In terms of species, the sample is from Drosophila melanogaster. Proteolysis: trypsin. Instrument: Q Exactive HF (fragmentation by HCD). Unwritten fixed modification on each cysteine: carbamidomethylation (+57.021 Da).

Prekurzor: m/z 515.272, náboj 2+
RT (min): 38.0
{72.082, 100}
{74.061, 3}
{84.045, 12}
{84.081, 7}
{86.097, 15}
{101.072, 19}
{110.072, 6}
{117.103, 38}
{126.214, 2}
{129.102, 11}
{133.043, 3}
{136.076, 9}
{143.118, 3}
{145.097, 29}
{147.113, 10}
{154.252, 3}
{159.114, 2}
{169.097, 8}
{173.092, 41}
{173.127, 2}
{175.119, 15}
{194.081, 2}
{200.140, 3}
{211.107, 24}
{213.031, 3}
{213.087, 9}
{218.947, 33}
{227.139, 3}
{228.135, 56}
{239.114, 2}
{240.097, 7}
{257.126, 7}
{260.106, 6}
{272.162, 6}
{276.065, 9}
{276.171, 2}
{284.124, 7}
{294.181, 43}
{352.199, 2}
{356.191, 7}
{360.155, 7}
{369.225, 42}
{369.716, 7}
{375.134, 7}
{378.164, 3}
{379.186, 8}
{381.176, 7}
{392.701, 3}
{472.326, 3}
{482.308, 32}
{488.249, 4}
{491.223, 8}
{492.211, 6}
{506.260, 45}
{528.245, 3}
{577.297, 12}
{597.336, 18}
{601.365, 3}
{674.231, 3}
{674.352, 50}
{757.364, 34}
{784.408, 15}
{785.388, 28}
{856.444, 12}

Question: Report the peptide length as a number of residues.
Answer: Residue count: 9.

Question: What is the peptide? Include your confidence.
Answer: VQQPAPDFK, probability 0.99

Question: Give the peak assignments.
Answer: y1 (147.11), y2 (294.18), y4 (506.26), y5 (577.30), y6 (674.35), b2 (228.14), b3 (356.19), y1-H2O (129.10), y2-H2O (276.17), y4-H2O (488.25), y7-NH3 (785.39), y7-H2O++ (392.70), b2-NH3 (211.11), a2 (200.14), internal PA (169.10), internal PD (213.09), internal QQ (257.13), internal APD (284.12), internal PDF (360.16), internal PAPD (381.18), internal PAPDF (528.25), imm V (72.08), imm Q-NH3 (84.05), imm K-NH3 (84.08), imm Q (101.07)
Likely interfering peptide: TAVCDIPPR, 2+, precursor 514.76. Ions: b2 (173.09), y1 (175.12), b3 (272.16), y3 (369.23), y4 (482.31), y5 (597.34), y6 (757.36)